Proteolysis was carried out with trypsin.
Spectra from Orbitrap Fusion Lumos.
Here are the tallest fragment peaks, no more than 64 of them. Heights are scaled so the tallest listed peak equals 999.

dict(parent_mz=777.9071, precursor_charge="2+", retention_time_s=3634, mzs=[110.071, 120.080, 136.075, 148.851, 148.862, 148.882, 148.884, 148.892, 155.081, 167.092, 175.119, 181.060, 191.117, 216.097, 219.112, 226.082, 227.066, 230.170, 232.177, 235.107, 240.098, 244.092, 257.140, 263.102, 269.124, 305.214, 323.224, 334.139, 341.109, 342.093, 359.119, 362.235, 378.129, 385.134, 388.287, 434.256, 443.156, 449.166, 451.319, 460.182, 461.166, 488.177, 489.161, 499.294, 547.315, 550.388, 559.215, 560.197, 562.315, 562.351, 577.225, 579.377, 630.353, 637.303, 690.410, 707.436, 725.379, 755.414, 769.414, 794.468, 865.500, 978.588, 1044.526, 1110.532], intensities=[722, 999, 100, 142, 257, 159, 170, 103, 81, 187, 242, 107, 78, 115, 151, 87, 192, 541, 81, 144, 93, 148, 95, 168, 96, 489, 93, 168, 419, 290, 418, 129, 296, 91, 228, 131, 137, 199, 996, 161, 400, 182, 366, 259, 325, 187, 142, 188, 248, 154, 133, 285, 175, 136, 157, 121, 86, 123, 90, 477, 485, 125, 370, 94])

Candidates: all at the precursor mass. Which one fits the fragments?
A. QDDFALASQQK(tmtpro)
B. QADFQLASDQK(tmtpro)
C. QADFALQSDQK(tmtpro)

A = QDDFALASQQK(tmtpro).

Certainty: 0.99
Peak identities: 120.080 [imm. F], 451.319 [y1], 305.214 [tag ion], 865.500 [y5], 794.468 [y4], 341.109 [b3-H2O], 359.119 [b3], 489.161 [b4-NH3], 378.129 [int. DDF], 342.093 [b3-NH3], 579.377 [y2], 449.166 [int. DDFA], 227.066 [b2-NH3], 560.197 [b5-NH3], 488.177 [b4-H2O], 334.139 [int. DFA], 263.102 [int. DF], 690.410 [y3-NH3], 562.351 [y2-NH3], 219.112 [int. FA], 244.092 [b2], 235.107 [int. DF-CO], 559.215 [b5-H2O], 577.225 [b5], 978.588 [y6], 707.436 [y3], 216.097 [a2], 226.082 [b2-H2O], 191.117 [int. FA-CO]